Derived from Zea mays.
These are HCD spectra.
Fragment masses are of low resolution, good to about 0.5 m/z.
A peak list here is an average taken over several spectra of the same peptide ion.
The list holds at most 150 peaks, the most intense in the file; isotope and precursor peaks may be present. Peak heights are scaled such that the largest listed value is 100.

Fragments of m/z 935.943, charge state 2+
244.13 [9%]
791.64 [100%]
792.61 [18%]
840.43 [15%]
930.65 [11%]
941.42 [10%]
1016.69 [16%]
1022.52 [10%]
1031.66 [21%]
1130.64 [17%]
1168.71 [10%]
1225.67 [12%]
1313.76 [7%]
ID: DANEESGHTVLANGTIDK [possible]
Matched peaks: 244.13 y2-H2O, 840.43 b8, 930.65 y9, 941.42 b9, 1022.52 b10-H2O, 1031.66 y10, 1168.71 y11, 1225.67 y12